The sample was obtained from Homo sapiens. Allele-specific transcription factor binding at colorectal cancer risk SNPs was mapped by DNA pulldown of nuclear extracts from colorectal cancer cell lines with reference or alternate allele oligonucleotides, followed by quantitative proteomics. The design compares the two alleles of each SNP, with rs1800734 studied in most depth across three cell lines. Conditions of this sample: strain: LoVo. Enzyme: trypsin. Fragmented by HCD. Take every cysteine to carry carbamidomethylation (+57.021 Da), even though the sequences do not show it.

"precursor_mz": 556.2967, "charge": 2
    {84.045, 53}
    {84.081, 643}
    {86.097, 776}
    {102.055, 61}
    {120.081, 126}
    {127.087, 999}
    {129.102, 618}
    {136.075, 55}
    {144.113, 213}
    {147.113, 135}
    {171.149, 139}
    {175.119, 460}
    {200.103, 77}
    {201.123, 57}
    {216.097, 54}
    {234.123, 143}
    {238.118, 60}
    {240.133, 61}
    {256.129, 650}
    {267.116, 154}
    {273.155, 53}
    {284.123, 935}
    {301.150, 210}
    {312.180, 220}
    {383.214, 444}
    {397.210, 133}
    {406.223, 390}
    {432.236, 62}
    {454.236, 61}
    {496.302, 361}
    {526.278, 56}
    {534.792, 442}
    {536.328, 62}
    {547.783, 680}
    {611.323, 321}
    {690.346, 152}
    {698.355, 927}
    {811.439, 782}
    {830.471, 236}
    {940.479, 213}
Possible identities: {"[+43.0058]-KELSDIAHR": "99%"}
Mods: carbamylation on the N-terminus; Molecular formula: C46H78N16O16; Precursor error: +0.6 ppm; Backbone bonds with an ion: 8 of 8; Protein's organism: Homo sapiens; Residues whose order the peaks leave open: none
Fragment ions:
84.05 imm(E-H2O)
84.08 imm(K-NH3)
86.10 imm(L/I)
102.06 imm(E)
144.11 a1
175.12 y1
201.12 int LS
273.16 a2
284.12 b2-NH3
301.15 b2
312.18 y2
383.21 y3
397.21 b3-NH3
406.22 y7^2
496.30 y4
547.78 prec-NH3^2
611.32 y5
698.36 y6
811.44 y7
940.48 y8